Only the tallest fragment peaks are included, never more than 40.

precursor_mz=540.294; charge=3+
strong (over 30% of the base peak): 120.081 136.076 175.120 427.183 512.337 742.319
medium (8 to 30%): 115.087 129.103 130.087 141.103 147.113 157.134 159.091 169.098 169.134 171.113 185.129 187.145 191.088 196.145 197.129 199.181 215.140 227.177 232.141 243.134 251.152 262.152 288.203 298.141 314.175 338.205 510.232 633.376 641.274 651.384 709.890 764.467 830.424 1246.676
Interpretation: LHVSTILLTMYDGR (99%)
Mods: none
Elemental formula: C72H119N19O21S
Monoisotopic mass: 1617.8549 Da
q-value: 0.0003
Source protein: Sporulation initiation inhibitor protein Soj (soj1, A0ABY3Z339)
Fragment annotation:
y1: 175.120
Y immonium: 136.076
y6: 742.319
y2: 232.141
y4: 510.232
b2: 251.152
b6: 651.384
b7: 764.467
y5: 641.274
b6-H2O: 633.376

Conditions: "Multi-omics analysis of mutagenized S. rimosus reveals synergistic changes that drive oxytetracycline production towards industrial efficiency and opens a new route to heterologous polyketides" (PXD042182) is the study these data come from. The sample material stems from Streptomyces rimosus subsp. rimosus. Sample details: material: cells. Digestion was done with trypsin. Spectrometer: Q Exactive HF. Fragment m/z values are singly charged equivalents where a charge could be assigned, and as recorded otherwise.